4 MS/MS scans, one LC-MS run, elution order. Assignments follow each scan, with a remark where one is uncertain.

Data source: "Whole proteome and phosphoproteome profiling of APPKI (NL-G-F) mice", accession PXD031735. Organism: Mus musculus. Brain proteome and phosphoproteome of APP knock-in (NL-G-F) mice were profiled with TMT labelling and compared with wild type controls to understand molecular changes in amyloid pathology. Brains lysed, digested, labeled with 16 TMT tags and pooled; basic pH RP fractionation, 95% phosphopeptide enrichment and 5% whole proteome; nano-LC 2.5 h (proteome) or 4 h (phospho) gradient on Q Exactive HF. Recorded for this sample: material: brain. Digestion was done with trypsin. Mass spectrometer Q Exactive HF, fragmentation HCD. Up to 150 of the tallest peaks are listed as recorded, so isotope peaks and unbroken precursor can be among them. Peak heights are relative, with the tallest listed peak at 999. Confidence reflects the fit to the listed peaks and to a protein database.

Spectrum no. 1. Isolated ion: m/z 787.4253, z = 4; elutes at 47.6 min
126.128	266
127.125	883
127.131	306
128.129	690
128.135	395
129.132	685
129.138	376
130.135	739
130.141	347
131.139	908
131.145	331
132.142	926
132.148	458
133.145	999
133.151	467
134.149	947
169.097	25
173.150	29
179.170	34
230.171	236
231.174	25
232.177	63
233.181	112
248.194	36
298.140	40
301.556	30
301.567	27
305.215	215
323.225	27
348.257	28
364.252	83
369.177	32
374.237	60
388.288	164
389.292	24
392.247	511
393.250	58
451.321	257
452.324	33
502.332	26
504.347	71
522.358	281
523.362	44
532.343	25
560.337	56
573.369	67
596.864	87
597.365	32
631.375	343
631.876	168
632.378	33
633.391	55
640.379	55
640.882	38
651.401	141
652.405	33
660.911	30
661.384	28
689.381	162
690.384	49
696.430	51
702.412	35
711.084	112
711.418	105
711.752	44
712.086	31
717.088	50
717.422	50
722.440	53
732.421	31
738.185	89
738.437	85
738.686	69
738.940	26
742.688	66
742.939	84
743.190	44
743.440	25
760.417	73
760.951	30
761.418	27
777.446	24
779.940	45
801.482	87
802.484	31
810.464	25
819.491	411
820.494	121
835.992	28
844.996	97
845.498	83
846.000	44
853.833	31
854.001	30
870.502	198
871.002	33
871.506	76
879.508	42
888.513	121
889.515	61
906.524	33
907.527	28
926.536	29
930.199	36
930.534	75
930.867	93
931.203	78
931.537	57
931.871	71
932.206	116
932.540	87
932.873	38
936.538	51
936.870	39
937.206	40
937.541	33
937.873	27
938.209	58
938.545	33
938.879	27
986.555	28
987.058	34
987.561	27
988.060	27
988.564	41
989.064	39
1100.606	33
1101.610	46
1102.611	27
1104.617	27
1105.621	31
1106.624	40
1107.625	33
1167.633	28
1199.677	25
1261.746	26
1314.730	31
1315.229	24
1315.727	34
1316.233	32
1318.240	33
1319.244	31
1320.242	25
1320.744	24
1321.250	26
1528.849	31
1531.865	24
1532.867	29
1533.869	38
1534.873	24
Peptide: not identified

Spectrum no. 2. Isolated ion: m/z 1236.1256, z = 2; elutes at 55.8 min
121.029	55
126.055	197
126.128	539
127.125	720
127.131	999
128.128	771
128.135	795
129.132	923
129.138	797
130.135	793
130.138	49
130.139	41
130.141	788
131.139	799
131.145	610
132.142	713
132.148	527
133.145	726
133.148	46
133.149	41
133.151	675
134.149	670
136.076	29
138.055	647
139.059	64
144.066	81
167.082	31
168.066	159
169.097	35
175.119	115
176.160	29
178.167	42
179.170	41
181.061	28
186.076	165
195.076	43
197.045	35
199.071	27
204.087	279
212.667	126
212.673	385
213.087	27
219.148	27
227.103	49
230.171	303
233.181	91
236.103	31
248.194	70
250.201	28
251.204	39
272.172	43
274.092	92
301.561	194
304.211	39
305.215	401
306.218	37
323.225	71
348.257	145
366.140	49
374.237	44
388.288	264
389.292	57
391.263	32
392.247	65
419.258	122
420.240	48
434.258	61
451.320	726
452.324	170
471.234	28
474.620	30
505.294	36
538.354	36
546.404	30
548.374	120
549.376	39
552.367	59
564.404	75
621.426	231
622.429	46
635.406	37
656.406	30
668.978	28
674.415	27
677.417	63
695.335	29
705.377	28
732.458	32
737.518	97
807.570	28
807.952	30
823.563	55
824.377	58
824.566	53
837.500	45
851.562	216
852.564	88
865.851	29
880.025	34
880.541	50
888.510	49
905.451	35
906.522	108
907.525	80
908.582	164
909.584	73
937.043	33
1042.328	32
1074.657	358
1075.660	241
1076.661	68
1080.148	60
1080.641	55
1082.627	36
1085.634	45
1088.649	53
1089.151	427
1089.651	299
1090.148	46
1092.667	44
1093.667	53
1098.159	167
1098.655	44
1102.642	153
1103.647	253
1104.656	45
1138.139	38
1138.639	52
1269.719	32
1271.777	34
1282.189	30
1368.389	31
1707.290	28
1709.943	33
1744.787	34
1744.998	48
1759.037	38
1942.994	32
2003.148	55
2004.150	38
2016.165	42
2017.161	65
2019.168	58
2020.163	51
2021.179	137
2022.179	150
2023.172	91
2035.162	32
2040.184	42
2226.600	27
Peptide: unknown

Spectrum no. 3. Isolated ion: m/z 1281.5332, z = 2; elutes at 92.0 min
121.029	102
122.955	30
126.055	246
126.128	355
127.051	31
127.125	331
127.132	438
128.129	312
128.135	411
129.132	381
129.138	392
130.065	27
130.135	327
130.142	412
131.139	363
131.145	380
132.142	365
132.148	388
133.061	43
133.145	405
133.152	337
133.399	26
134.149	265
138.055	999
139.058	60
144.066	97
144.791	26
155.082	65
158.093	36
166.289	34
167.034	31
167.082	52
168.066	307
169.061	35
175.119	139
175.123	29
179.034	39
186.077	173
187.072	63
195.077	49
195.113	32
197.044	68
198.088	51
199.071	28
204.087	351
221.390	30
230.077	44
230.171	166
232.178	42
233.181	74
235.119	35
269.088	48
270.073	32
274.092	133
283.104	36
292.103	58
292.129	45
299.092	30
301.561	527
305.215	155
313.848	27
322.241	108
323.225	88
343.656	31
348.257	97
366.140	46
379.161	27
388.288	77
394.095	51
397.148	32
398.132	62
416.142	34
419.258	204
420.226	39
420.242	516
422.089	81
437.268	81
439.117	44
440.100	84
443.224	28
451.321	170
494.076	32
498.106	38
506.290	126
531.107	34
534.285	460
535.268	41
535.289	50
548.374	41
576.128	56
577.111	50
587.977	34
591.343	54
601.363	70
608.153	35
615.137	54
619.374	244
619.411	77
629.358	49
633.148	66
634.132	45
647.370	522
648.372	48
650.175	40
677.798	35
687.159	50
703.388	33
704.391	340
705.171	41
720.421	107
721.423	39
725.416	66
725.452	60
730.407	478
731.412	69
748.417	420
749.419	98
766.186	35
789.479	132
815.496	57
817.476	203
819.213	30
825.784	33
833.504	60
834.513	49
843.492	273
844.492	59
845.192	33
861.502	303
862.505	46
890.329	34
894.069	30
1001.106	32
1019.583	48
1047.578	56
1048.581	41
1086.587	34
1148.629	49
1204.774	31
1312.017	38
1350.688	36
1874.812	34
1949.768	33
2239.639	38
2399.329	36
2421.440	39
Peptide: no peptide assigned

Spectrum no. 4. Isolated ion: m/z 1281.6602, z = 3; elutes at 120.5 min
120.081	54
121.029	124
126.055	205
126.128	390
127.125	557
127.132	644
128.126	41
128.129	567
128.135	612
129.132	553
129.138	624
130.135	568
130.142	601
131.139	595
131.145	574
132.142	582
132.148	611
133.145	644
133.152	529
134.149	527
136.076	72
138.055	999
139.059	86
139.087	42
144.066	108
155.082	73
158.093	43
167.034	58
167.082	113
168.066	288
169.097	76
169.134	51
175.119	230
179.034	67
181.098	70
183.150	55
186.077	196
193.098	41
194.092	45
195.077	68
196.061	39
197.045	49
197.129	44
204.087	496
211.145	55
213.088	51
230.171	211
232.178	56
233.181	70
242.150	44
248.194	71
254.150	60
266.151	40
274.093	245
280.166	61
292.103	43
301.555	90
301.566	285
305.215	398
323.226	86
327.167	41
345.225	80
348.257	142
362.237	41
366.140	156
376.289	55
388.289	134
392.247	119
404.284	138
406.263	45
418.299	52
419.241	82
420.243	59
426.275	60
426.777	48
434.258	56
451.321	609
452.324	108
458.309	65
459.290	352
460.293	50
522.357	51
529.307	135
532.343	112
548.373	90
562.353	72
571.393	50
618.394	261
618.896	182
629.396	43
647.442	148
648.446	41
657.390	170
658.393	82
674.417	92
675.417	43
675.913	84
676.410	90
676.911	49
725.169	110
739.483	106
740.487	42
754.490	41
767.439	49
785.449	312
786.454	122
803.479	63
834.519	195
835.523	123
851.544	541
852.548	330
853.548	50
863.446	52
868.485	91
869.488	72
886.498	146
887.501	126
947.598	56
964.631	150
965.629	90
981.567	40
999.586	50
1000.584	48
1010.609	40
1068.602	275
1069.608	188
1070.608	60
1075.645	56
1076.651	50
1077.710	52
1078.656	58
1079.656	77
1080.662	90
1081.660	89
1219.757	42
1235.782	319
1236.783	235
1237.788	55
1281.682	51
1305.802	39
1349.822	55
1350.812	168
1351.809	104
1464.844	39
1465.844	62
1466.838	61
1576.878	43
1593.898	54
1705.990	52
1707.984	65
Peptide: none found